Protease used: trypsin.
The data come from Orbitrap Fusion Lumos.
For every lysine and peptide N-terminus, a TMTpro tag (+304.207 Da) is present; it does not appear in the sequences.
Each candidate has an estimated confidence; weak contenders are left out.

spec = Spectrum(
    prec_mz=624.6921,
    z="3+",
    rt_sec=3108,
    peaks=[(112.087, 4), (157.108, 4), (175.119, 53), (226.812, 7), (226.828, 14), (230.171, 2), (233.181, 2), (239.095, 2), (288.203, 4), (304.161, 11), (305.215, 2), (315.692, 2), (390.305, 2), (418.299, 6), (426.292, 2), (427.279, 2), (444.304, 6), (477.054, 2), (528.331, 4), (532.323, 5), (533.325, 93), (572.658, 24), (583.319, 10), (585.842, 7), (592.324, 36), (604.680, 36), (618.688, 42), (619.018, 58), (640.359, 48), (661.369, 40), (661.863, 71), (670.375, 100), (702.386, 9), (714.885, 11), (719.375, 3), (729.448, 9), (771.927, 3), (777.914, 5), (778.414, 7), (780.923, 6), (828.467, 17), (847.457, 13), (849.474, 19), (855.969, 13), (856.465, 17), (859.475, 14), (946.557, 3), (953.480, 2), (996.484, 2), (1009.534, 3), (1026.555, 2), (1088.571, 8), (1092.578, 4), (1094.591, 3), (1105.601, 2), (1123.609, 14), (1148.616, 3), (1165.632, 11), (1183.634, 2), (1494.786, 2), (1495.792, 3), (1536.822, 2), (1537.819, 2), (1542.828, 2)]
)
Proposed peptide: LDPVIGRDEEIRR - 0.99
Mods: only the fixed ones; Chemical formula: C74[13C]7H139N23[15N]2O25; Mass error: -0.3 ppm; Matched intensity: 60%; Observed mass: 1871.054 Da
Fragment matches: [(670.375, "y11++"), (533.325, "b2"), (661.863, "y11-NH3++"), (619.018, "precursor-NH3+++"), (175.119, "y1"), (618.688, "precursor-H2O+++"), (661.369, "y11-H2O++"), (849.474, "b12++"), (714.885, "b10++"), (729.448, "b4"), (702.386, "y5"), (585.842, "b8++"), (418.299, "b1"), (444.304, "y3"), (157.108, "y1-H2O"), (528.331, "b7++"), (112.087, "immonium R-NH3"), (719.375, "y12-NH3++"), (427.279, "y3-NH3"), (305.215, "tag ion"), (426.292, "y3-H2O"), (390.305, "a1")]